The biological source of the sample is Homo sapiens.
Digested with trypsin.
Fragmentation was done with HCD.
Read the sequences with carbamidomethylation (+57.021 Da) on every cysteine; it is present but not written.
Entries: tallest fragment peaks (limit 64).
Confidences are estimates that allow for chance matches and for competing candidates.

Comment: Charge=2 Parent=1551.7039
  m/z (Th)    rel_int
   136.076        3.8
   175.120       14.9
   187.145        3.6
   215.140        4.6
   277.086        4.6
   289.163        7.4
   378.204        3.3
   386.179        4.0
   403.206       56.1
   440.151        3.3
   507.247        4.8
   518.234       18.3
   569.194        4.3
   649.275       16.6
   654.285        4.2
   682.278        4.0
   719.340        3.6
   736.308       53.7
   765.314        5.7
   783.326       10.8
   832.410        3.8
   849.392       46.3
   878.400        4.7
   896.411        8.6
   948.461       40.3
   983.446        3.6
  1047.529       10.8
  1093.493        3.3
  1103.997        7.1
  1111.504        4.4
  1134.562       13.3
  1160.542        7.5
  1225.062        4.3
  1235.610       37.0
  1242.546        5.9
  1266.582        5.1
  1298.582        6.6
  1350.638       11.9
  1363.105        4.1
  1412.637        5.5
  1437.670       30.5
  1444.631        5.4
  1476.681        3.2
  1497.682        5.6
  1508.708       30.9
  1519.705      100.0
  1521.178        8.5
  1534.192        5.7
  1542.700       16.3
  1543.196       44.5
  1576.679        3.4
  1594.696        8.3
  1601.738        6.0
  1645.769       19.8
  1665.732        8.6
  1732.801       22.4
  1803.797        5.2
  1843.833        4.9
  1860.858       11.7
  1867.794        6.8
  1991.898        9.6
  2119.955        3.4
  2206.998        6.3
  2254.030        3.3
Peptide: TLYEM[Oxidation]ELSQMQSHASDTSVVLSMDNNR - almost certain, 99%
Calculated mass: 3101.3740 Da
Precursor error: +6.2 ppm
Backbone bonds with an ion: 25 of 26
From protein: Keratin, type II cytoskeletal 2 oral (KRT76, Q01546)
Taxon: Homo sapiens
Precursor neutral mass: 3101.393 Da
Marked peaks: y1 (175.12); y2 (289.16); y3 (403.21); y4 (518.23); y5 (649.28); y6 (736.31); y7 (849.39); y8 (948.46); y9 (1047.53); y10 (1134.56); y11 (1235.61); y12 (1350.64); y13 (1437.67); y13^2+ (719.34); y14 (1508.71); y15 (1645.77); y16 (1732.80); y17 (1860.86); y18 (1991.90); y19 (2119.96); y20 (2207.00); y20^2+ (1104.00); y21^2+ (1160.54); y22^2+ (1225.06); y23^2+ (1298.58); y24^2+ (1363.11); y25^2+ (1444.63); b2 (215.14); b3 (378.20); b4 (507.25); b5 (654.29); b6 (783.33); b7 (896.41); b8 (983.45); b9 (1111.50); b10 (1242.55); b13 (1594.70); b14 (1665.73); b16 (1867.79); b20 (2254.03); y3-NH3 (386.18); y17-NH3 (1843.83); y23-CH4SO^2+ (1266.58); y25-CH4SO^2+ (1412.64); b6-H2O (765.31); b7-CH4SO (832.41); b7-H2O (878.40); b9-H2O (1093.49); b13-H2O (1576.68); b14-CH4SO (1601.74); b16-CH4SO (1803.80); a2 (187.15); parent-CH4SO^2+ (1519.71); parent-H2O^2+ (1542.70); parent-NH3^2+ (1543.20); internal EM[Oxidation] (277.09); internal YEM[Oxidation] (440.15); internal YEM[Oxidation]E (569.19); Imm-Y (136.08)